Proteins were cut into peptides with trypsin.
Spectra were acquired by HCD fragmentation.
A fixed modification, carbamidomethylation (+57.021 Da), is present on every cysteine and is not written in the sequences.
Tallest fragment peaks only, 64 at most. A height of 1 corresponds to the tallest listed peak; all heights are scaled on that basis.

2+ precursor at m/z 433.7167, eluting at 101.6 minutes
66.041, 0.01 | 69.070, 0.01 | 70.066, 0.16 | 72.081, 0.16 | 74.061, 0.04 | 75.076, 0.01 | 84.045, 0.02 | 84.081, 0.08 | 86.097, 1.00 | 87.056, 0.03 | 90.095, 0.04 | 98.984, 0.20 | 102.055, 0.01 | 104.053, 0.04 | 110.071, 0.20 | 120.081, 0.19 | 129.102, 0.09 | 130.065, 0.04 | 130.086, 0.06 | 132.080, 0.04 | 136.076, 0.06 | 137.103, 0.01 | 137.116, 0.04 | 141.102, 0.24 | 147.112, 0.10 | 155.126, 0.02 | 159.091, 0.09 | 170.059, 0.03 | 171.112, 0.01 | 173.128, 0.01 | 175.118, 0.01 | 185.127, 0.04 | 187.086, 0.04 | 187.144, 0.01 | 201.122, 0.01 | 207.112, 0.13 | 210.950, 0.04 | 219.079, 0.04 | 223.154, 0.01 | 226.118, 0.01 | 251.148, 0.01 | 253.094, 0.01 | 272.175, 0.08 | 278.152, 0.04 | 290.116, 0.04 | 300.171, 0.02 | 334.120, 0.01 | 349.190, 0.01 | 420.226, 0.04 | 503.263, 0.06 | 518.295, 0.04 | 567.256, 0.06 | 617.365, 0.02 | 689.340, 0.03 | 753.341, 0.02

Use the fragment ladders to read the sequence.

In neutral form, the 2+ precursor at m/z 433.7167 has a mass of 865.419 Da.

Take water plus a proton (19.018) as the start and read the y series from the C-terminus:
y1 147.112: +128.094 = K
y2 278.152: +131.040 = M
y3 349.190: +71.038 = A
y4 420.226: +71.036 = A
y5 567.256: +147.030 = M(+15.99)
y6 753.341: +186.085 = W
Final y -> MH+: 113.09 = L/I

We match the spectrum to LWM(ox)AAMK, calculated mass 865.419 Da. The ladders do not distinguish L from I.

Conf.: 0.99
Explained peaks: 86.097 immonium L/I, 147.112 y1, 129.102 y1-18, 159.091 immonium W, 272.175 a2, 84.081 immonium K-17, 503.263 y5-64, 130.086 y1-17, 567.256 y5, 104.053 immonium M, 278.152 y2, 290.116 int(M(ox)AA), 420.226 y4, 689.340 y6-64, 300.171 b2, 753.341 y6, 349.190 y3